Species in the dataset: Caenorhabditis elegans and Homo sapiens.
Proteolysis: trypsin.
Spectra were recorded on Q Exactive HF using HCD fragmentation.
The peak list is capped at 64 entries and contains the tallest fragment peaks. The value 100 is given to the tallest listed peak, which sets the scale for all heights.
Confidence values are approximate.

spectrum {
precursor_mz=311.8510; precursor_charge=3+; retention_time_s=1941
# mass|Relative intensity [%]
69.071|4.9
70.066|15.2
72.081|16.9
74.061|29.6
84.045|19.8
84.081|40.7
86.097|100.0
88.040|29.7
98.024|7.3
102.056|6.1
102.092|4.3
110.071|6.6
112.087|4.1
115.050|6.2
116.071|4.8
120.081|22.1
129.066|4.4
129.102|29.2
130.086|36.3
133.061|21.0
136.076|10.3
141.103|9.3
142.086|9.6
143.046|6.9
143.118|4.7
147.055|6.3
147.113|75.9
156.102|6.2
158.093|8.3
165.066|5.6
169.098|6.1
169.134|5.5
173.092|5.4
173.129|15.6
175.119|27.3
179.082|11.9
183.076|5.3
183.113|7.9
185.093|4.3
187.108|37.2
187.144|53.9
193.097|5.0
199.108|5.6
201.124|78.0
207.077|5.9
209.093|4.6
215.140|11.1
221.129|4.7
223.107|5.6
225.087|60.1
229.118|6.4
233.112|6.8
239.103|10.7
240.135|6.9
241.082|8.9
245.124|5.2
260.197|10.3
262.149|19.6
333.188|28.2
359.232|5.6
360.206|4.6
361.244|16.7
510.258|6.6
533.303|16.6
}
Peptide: TLK(+58.01)SLASR
How sure: 75%
Interpreted peaks:
74.06: a1
86.10: imm. L/I
112.09: imm. R-NH3
158.09: y1-NH3
175.12: y1
187.14: a2
201.12: b3^2+
215.14: b2
245.12: y2-NH3
262.15: y2
333.19: y3
360.21: y6^2+
533.30: y5